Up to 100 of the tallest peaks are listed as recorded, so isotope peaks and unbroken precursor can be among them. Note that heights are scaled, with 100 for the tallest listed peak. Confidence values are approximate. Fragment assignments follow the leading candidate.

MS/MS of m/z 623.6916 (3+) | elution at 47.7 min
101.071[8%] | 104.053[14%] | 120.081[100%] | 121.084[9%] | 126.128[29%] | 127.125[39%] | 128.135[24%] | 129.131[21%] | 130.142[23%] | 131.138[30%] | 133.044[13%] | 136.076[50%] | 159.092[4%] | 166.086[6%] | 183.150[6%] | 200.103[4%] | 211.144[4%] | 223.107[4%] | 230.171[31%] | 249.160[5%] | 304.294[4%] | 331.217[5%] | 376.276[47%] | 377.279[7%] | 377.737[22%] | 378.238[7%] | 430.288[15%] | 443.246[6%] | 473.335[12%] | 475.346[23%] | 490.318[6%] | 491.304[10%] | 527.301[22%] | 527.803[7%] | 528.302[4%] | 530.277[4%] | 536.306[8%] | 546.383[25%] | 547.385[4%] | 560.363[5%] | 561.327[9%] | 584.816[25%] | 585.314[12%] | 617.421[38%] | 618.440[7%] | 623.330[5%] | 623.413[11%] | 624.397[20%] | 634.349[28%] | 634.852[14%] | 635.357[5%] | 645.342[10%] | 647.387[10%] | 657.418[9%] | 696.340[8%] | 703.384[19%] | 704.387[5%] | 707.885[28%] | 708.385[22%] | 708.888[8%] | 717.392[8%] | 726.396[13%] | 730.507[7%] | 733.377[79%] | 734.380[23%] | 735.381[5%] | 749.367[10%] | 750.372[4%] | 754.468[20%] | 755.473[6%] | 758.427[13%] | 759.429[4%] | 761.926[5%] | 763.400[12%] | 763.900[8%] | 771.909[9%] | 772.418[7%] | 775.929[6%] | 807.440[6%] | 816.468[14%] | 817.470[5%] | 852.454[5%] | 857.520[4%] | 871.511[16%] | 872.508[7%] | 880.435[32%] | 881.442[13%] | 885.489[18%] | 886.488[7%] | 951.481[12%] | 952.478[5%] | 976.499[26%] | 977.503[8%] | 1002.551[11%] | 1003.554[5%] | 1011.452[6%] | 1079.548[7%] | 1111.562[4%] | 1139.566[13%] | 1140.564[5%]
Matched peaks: imm(Y) at 136.076; y1 at 376.276; reporter at 127.125; y4 at 617.421; tag ion at 230.171; reporter at 131.138; reporter at 126.128; b7 at 976.499; y3 at 546.383; reporter at 128.135; reporter at 130.142; y2 at 475.346; y7++ at 527.301; reporter at 129.131; b5 at 703.384; b6 at 816.468; y11-H2O++ at 726.396; b8 at 1139.566; imm(C(cam)) at 133.044; b7 13C at 977.503; y1 13C at 377.279; y5 at 730.507; y7++ 13C at 527.803; b5 13C at 704.387; b8 13C at 1140.564; b6 13C at 817.470; y3 13C at 547.385; y7++ 13C2 at 528.302; a8 at 1111.562
Best candidate: [TMT6plex]-LGSTDLC[Carbamidomethyl]YIAAVK[TMT6plex] (confidence 0.98)
Precursor error: +2.5 ppm; Intensity explained: 39%; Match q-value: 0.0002; Protein: Endoplasmic reticulum transmembrane helix translocase (Atp13a1, A6KAB6); Observed mass: 1868.053 Da

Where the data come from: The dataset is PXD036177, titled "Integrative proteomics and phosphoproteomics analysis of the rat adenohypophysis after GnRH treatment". The specimen is from Rattus norvegicus. Sample conditions: material: adenohypophysis; multiplexed conditions: negative control and GnRH (gonadorelin) treated. Protein cleavage by trypsin. These are HCD spectra acquired on Q Exactive HF.